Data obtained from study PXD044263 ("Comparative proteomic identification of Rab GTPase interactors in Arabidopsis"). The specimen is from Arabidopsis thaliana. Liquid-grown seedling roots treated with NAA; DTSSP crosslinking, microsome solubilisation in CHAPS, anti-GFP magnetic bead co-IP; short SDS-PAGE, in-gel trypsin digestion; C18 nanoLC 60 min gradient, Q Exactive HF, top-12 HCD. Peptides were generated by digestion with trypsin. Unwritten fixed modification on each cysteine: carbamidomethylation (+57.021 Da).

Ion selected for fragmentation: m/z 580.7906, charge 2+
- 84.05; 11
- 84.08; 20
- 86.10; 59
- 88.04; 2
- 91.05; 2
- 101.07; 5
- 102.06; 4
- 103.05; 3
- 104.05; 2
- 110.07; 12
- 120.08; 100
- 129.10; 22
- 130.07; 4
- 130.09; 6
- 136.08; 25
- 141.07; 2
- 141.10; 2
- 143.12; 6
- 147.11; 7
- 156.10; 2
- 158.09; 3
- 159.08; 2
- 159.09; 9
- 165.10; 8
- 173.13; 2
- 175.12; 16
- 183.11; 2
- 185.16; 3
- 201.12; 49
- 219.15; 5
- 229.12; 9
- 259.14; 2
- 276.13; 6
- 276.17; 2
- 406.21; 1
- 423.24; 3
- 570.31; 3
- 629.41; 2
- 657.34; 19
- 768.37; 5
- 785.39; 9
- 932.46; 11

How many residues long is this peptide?
Length: 9 residues.

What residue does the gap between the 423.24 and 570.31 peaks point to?
The step is 147.07; phenylalanine (F) has residue mass 147.07 and matches it.

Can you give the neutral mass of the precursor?
Neutral mass: 1159.567 Da; formula: (m/z − 1.00728) × 2.

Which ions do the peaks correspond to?
84.05,immonium Q-NH3
86.10,immonium L/I
88.04,a(1)
101.07,immonium Q
120.08,immonium F
158.09,y(1)-NH3
175.12,y(1)
201.12,a(2)
229.12,b(2)
259.14,y(2)-NH3
276.13,internal FQ
276.17,y(2)
406.21,y(3)-NH3
423.24,y(3)
570.31,y(4)
657.34,y(5)
768.37,y(6)-NH3
785.39,y(6)
932.46,y(7)

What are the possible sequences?
DIFQSFFTR
Certainty: 0.99

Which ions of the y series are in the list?
y1, y2, y3, y4, y5, y6 and y7.

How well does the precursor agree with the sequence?
Against the calculated m/z of 580.7904, the error is +0.4 ppm.